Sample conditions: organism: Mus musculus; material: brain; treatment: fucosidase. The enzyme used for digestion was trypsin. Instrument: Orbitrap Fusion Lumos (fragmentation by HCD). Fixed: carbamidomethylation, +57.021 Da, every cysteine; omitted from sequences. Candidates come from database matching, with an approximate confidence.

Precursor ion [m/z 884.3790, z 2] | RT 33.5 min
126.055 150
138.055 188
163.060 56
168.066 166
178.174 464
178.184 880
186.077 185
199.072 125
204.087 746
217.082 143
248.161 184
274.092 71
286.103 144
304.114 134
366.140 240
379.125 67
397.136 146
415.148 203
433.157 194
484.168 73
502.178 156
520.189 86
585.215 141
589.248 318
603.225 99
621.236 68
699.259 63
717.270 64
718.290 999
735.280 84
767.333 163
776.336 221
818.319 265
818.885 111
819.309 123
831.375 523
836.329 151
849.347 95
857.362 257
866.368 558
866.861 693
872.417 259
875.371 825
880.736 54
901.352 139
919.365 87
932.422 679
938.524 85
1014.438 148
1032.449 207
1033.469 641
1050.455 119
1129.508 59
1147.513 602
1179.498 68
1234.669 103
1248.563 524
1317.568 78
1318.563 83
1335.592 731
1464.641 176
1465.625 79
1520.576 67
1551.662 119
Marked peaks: y2 +TK (248.161), y5 +D[Dehydrated]ED (589.248), y6 +E (718.290), y7 +I (831.375), y8 +T (932.422), y9 +T (1033.469), y10 +N (1147.513), y11 +T (1248.563), y12 +S (1335.592), y13 +E (1464.641), y14 +S (1551.662), y14++ (776.336), b2 +ES (217.082), b3 +S (304.114), b4 +E (433.157), b5 +S (520.189), b6 +T (621.236), b7 +N (735.280), b8 +T (836.329), b10 +TI (1050.455), b11 +E (1179.498), b14 +D[Dehydrated]ED (1520.576), y10-H2O (1129.508), y12-NH3 (1318.563), y14-H2O++ (767.333), b2-H2O (199.072), b3-H2O (286.103), b4-H2O (415.148), b5-H2O (502.178), b6-H2O (603.225), b7-H2O (717.270), b8-H2O (818.319), b8-NH3 (819.309), b9-H2O (919.365), b10-H2O (1032.449), precursor-H2O++ (875.371)
Top hit: ESSESTNTTIED[Dehydrated]EDTK - about even, 40%; else ESSESTNTTIEDED[Dehydrated]TK - about even, 40%; else ESSESTNTTIEDE[Dehydrated]DTK - less likely, 5%
The site of the modification is ambiguous.